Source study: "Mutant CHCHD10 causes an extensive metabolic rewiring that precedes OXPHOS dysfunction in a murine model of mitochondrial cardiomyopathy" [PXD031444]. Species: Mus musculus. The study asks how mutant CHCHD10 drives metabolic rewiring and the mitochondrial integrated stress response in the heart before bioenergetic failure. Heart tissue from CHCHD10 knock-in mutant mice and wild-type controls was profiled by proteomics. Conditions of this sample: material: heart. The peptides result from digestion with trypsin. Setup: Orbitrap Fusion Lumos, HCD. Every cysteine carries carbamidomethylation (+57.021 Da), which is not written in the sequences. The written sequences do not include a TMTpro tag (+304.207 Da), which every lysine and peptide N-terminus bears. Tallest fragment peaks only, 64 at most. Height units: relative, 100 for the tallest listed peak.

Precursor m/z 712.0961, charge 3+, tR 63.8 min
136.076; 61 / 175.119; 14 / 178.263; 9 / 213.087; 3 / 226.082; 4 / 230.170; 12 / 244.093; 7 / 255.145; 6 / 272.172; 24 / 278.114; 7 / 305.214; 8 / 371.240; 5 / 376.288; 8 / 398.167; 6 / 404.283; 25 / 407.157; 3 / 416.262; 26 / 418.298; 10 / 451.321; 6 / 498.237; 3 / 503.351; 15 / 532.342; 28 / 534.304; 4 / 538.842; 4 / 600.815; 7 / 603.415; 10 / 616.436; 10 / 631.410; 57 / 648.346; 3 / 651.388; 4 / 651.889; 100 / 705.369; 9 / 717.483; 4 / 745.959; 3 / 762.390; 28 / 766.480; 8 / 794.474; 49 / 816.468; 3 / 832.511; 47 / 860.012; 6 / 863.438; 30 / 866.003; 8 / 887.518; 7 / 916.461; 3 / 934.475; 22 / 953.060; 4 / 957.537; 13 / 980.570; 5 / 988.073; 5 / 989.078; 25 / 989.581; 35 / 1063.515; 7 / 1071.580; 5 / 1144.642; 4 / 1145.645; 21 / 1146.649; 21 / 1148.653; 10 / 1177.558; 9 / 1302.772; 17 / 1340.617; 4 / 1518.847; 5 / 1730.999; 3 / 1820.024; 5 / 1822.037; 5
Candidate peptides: {"VVITDPEKLDQIR": "high"}
PTMs: only the fixed ones
Theoretical neutral mass: 2133.2654 Da
Error: +0.5 ppm
Matched intensity: 34%
Bond coverage: 9 of 12
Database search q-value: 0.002
From protein: T-complex protein 1 subunit alpha (Tcp1, P11983)
Termini: one end was not made by the enzyme
Residues whose order the peaks leave open: P6-E7, L9-D10, Q11-I12
Peak identities: 175.119: y1 | 305.214: whole tag | 376.288: a1 | 404.283: b1 | 416.262: y3 | 503.351: b2 | 538.842: y6++ | 616.436: b3 | 651.889: y8++ | 717.483: b4 | 745.959: b8++ | 816.468: y11++ | 832.511: b5 | 860.012: b10++ | 866.003: y12++ | 887.518: PEKLD internal | 1302.772: y8 | 1518.847: y10 | 1730.999: y12